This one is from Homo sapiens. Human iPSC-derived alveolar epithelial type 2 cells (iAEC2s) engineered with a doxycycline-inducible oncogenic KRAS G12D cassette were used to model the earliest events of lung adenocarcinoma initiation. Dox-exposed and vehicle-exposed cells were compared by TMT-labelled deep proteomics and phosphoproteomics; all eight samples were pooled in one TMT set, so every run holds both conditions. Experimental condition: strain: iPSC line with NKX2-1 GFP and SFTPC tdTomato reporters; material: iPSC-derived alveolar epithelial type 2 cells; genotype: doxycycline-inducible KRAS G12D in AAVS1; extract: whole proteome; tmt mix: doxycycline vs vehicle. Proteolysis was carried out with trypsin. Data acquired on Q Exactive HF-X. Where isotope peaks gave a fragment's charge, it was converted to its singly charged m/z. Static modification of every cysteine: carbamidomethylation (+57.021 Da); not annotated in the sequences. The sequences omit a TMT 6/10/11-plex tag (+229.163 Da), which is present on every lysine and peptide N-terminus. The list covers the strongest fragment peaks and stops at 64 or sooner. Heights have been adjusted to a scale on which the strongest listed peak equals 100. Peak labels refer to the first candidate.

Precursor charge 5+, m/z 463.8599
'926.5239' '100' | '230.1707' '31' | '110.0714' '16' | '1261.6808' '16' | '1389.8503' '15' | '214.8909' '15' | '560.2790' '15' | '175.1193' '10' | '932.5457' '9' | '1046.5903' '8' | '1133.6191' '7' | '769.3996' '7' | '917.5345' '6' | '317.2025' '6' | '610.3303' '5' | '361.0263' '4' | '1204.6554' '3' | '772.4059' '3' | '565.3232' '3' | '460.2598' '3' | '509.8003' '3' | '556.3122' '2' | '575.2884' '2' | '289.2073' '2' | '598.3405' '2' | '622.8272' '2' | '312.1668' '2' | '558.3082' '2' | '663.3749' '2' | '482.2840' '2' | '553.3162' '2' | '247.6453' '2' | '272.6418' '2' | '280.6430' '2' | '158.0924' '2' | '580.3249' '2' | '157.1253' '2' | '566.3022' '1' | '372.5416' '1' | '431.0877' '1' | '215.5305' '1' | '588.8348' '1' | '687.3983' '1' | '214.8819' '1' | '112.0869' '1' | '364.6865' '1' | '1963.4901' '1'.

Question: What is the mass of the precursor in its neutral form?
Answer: The m/z less the proton mass (1.00728), all multiplied by 5, is 2314.263 Da.

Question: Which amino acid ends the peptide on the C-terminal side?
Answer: It is arginine (R).

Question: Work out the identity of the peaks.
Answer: 110.0714 imm H, 112.0869 imm R-NH3, 158.0924 y(1)-NH3, 175.1193 y(1), 230.1707 cleaved tag, 280.6430 y(5)++, 460.2598 b(2), 556.3122 y(8)++, 558.3082 b(6)-H2O++, 560.2790 y(5), 575.2884 b(3), 622.8272 b(8)-NH3++, 917.5345 y(6), 932.5457 b(4), 1046.5903 b(5), 1133.6191 b(6), 1204.6554 b(7), 1261.6808 b(8)

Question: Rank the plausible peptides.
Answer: TEDKNSAGHKPSSNR, probability 0.99

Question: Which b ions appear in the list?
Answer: b2, b3, b4, b5, b6, b7 and b8.